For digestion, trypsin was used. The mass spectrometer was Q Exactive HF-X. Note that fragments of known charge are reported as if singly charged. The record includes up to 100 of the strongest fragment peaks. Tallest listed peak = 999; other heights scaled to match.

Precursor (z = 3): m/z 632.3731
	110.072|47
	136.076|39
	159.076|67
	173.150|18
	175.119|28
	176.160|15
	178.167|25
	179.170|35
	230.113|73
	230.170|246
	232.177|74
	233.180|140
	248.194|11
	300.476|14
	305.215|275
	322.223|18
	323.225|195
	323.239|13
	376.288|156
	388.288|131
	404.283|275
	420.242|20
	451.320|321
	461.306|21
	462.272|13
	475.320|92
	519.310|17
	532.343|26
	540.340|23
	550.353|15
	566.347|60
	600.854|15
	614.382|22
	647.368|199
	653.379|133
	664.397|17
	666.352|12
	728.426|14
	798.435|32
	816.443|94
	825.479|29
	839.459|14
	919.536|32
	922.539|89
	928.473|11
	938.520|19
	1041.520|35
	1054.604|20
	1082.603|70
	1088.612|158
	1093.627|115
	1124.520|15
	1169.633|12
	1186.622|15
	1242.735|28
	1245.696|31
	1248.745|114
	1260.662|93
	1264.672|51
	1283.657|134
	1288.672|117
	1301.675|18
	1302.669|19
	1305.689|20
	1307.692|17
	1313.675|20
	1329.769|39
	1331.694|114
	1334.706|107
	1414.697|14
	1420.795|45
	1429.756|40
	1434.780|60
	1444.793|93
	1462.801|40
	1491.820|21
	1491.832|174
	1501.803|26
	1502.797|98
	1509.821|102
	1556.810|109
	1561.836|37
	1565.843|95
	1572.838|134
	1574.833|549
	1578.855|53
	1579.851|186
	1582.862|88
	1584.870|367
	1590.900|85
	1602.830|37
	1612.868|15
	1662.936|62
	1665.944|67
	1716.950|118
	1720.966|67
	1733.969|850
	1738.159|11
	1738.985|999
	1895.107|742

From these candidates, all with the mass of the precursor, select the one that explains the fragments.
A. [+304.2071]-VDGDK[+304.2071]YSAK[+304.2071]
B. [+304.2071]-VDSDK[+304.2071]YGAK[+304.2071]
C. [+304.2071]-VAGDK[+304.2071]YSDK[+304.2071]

C fits best.

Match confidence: secure, 99%
Ion assignments:
ion	m/z
y1+	451.320
y2+	566.347
y3+	653.379
y4+	816.443
y5+	1248.745
y7+	1420.795
y8+	1491.832
b1+	404.283
b2+	475.320
b3+	532.343
b4+	647.368
b5++	540.340
b6+	1242.735
b7+	1329.769
b8+	1444.793
y4-H2O+	798.435
a1+	376.288
p+	1895.107
imm Y	136.076
whole tag	305.215